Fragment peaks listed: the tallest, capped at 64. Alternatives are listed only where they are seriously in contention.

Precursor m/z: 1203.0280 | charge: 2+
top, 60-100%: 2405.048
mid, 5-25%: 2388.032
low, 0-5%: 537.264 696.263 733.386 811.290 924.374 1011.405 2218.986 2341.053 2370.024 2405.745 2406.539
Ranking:
1) GEAM[Oxidation]QYDLSTTGGNSGSPVFNEK, probability 90%
Formula: C100H153N27O40S
Theoretical neutral mass: 2404.0489 Da
Mass error: -3.1 ppm
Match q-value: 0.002
Protein's organism: Staphylococcus aureus
Fragment ions:
537.264: y4
696.263: b6
733.386: y6
811.290: b7
924.374: b8
1011.405: b9
2218.986: y21
2405.048: precursor

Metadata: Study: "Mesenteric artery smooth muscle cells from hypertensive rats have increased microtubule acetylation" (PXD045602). Organism of origin: Rattus norvegicus. The study asks whether microtubule acetylation in mesenteric artery smooth muscle is altered in spontaneously hypertensive rats compared with normotensive rats. Mesenteric arteries were immunoprecipitated with anti-acetylated tubulin antibodies and analysed by mass spectrometry. Functional tests used the HDAC-6 inhibitor tubacin. Recorded for this sample: material: mesenteric artery; extract: anti-acetylated tubulin immunoprecipitation, trypsin and Glu-C digest. Proteins were cut into peptides with trypsin. Spectra were acquired on timsTOF Pro. Fragments with a clear isotope pattern were recalculated as singly charged ions.